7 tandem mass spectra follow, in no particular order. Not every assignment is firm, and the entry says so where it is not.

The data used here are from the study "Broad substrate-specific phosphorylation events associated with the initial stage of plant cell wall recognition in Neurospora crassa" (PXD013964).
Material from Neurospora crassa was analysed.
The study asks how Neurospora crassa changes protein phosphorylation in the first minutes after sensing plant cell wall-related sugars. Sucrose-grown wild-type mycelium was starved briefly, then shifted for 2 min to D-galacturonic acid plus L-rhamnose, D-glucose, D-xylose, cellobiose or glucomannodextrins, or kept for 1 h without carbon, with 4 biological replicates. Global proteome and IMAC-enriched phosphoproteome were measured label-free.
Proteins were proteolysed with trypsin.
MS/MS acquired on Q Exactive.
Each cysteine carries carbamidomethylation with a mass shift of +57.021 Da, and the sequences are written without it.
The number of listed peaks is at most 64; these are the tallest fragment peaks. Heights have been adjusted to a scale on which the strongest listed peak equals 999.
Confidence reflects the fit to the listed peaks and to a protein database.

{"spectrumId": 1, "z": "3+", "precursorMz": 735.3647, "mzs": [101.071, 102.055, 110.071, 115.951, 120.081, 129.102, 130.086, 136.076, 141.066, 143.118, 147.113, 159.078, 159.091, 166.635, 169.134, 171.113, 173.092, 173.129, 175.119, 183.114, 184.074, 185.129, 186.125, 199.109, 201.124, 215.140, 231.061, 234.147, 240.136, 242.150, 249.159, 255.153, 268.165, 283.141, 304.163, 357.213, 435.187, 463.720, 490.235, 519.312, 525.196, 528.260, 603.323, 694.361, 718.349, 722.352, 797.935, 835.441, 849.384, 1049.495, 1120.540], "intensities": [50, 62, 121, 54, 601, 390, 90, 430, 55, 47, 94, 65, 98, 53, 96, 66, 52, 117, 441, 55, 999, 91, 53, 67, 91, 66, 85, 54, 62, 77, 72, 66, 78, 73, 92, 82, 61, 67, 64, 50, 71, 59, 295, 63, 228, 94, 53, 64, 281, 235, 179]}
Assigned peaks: 175.119 [y1], 304.163 [y2], 490.235 [y3], 603.323 [y4], 718.349 [y5], 849.384 [y6], 1049.495 [y8], 1120.540 [y9], 231.061 [b2], 525.196 [b5-H2O], 357.213 [int(VVAS)], 102.055 [Imm-E], 159.091 [Imm-W]
Peptide: DDNPTVVASALASLMDIWER picked at isotope +1 [0.90]

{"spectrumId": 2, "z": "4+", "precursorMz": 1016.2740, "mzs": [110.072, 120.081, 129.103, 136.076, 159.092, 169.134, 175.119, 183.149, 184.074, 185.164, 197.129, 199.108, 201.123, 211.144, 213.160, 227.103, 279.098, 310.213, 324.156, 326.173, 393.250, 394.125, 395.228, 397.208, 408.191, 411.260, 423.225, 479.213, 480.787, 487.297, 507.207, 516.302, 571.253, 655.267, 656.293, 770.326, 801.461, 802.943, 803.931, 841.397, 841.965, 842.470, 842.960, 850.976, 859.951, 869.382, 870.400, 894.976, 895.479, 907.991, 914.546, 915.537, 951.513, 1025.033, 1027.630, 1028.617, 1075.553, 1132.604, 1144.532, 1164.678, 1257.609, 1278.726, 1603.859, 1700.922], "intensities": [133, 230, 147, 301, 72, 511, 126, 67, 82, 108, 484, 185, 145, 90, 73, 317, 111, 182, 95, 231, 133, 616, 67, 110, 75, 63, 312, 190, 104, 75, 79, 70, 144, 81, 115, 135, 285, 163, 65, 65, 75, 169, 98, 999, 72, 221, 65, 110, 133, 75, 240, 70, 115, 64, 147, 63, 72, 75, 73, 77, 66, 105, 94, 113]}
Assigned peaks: 175.119 [y1], 487.297 [y4], 801.461 [y7], 914.546 [y8], 1027.630 [y9], 1164.678 [y10], 1278.726 [y11], 1700.922 [y15], 850.976 [y15 2+], 907.991 [y16 2+], 951.513 [y17 2+], 1025.033 [y18 2+], 1075.553 [y19 2+], 279.098 [b2], 394.125 [b3], 507.207 [b4], 841.965 [y15-H2O 2+], 842.470 [y15-NH3 2+], 479.213 [a4], 169.134 [int(PV-CO)], 183.149 [int(IP-CO)], 185.164 [int(VL-CO)], 197.129 [int(PV)], 199.108 [int(PE-CO)], 201.123 [int(IS)], 211.144 [int(IP)], 213.160 [int(VL)], 227.103 [int(PE)], 310.213 [int(IPV)], 324.156 [int(PEP)], 326.173 [int(DIP)], 397.208 [int(PVEA)], 411.260 [int(PVLT)], 423.225 [int(VPEP)], 110.072 [Imm-H], 120.081 [Imm-F], 136.076 [Imm-Y]
Peptide: YDDIPVEASGDNVPEPVLTFSNPPLDNHLISNIQLAR picked at isotope +2 [0.75]; or YDDIPVEASGDN(deam)VPEPVLTFSNPPLDNHLISNIQLAR picked at isotope +1 [0.10]

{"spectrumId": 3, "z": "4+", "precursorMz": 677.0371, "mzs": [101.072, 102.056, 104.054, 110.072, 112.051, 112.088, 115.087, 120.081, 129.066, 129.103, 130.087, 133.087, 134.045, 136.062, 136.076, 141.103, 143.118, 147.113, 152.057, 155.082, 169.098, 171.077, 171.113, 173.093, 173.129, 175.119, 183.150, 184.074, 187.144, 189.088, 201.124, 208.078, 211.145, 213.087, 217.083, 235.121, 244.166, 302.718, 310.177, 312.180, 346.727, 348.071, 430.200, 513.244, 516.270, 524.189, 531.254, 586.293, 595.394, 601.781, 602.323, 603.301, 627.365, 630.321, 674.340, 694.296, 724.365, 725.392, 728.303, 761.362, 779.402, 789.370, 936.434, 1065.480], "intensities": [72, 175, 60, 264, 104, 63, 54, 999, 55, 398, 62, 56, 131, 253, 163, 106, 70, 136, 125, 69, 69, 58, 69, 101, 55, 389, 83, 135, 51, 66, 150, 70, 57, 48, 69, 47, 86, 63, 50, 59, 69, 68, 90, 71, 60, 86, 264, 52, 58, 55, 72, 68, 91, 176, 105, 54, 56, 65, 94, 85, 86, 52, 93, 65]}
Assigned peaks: 175.119 [y1], 312.180 [y2], 516.270 [y4], 603.301 [y5], 674.340 [y6], 789.370 [y7], 936.434 [y8], 1065.480 [y9], 601.781 [y10 2+], 430.200 [b4], 531.254 [b5], 630.321 [b6], 694.296 [b13 2+], 513.244 [b5-H2O], 102.056 [Imm-E], 110.072 [Imm-H], 112.088 [Imm-R-NH3], 120.081 [Imm-F]
Peptide: ARSDTVTSS(ph)EVSSDHEFDASGFHR picked at isotope +1 [0.25]; or ARSDTVTS(ph)SEVSSDHEFDASGFHR picked at isotope +1 [0.25]; or ARSDTVTSSEVS(ph)SDHEFDASGFHR picked at isotope +1 [0.20]; or ARSDTVTSSEVSS(ph)DHEFDASGFHR picked at isotope +1 [0.15]; or another sequence or form [0.15]

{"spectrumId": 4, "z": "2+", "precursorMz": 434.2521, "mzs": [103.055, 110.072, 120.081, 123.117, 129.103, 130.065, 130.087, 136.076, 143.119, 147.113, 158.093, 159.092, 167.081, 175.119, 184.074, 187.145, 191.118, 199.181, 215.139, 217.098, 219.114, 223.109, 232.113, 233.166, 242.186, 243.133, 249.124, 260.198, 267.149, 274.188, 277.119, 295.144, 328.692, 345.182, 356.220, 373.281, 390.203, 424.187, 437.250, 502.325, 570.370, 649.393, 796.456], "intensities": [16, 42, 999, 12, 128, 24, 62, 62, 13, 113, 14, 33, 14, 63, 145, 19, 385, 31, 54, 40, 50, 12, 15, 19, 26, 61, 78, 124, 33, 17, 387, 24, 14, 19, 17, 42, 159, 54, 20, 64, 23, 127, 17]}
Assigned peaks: no assignments
Peptide: no confident match

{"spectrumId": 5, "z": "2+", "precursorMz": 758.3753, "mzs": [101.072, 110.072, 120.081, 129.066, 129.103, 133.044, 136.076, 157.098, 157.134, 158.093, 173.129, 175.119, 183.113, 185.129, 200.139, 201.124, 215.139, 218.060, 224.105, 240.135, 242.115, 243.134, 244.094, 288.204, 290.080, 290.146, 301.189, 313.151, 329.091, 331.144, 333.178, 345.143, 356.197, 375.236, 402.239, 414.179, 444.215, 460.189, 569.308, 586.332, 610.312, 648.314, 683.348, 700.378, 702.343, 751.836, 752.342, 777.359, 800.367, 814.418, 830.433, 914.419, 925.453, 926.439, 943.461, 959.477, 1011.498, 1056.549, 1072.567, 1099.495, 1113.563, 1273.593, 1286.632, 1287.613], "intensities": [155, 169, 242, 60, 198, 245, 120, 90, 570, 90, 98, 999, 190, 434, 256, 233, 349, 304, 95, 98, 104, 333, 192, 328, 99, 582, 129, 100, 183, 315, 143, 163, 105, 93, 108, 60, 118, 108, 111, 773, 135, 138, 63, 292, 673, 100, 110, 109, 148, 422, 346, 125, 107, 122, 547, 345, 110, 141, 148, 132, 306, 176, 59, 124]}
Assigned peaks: 175.119 [y1], 610.312 [y6], 925.453 [y9], 1287.613 [y13], 158.093 [y1-NH3], 1099.495 [b12-NH3], 101.072 [a1], 200.139 [a2], 110.072 [Imm-H], 120.081 [Imm-F]
Peptide: QVGFASSN(deam)IGGPSHR picked at isotope +1 [0.20]; or QVGFASSNIGGPSHR picked at isotope +2 [0.15]; or another sequence or form [0.65]

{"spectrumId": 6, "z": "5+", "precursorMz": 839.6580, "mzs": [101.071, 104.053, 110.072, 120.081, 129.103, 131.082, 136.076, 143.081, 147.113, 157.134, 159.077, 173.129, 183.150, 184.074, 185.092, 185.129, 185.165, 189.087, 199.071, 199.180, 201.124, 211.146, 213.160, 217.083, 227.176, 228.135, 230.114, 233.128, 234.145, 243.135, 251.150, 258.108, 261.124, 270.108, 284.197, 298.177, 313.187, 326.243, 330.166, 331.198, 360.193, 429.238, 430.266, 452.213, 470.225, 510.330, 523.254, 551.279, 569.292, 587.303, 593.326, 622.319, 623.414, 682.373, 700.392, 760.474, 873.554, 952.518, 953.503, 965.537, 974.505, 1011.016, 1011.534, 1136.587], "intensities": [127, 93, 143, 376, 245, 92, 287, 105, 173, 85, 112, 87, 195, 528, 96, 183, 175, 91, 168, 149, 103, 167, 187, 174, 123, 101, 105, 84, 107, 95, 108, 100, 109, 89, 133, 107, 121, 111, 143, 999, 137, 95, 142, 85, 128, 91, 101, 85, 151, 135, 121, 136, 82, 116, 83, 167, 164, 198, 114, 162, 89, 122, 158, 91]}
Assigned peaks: 147.113 [y1], 234.145 [y2], 331.198 [y3], 430.266 [y4], 593.326 [y5], 952.518 [y8], 1136.587 [y19 2+], 965.537 [y25 3+], 159.077 [b2], 587.303 [b6], 700.392 [b7], 129.103 [y1-H2O], 313.187 [y3-H2O], 470.225 [b5-H2O], 569.292 [b6-H2O], 682.373 [b7-H2O], 131.082 [a2], 258.108 [int(AAD)], 298.177 [int(PLS)], 326.243 [int(LVI)], 330.166 [int(SEL)], 360.193 [int(VPY)], 429.238 [int(SELV)], 510.330 [int(PLSIV)], 523.254 [int(PYVY)], 623.414 [int(PLSIVL)], 101.071 [Imm-Q], 110.072 [Imm-H], 136.076 [Imm-Y]
Peptide: GTSELVILAADTQPLSIVLHIPLLCEDKN(deam)VPYVYVPSK picked at isotope +1 [0.45]; or GTSELVILAADTQPLSIVLHIPLLCEDKNVPYVYVPSK picked at isotope +2 [0.40]; or another sequence or form [0.15]

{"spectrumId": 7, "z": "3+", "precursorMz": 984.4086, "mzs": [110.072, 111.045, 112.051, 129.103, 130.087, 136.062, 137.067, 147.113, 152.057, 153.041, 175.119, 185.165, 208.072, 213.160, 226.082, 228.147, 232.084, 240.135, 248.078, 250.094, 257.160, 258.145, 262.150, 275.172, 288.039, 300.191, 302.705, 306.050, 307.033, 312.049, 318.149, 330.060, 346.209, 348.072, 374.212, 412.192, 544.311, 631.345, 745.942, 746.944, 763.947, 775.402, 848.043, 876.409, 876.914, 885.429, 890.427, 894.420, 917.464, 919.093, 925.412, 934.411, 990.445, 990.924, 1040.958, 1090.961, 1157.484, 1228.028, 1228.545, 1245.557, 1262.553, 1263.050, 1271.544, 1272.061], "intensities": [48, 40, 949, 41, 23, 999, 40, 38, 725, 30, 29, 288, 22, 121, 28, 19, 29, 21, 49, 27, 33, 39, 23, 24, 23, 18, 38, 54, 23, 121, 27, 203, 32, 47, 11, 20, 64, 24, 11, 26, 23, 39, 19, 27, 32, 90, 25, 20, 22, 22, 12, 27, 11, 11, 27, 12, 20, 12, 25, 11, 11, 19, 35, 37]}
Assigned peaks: 147.113 [y1], 275.172 [y2], 346.209 [y3], 544.311 [y5], 631.345 [y6], 775.402 [y8], 890.427 [y9], 213.160 [b2], 300.191 [b3], 917.464 [b9], 129.103 [y1-H2O], 130.087 [y1-NH3], 257.160 [y2-H2O], 258.145 [y2-NH3], 1245.557 [y13-H3PO4], 185.165 [a2], 110.072 [Imm-H]
Peptide: IVSTSADSRPTSTHS(ph)NGS(ph)DDGSSPTAQK picked at isotope +1 [0.10]; or IVSTSADSRPTS(ph)THSNGS(ph)DDGSSPTAQK picked at isotope +1 [0.10]; or IVSTS(ph)ADSRPTSTHSNGS(ph)DDGSSPTAQK picked at isotope +1 [0.05]; or IVSTSADSRPTST(ph)HSNGS(ph)DDGSSPTAQK picked at isotope +1 [0.05]; or another sequence or form [0.70]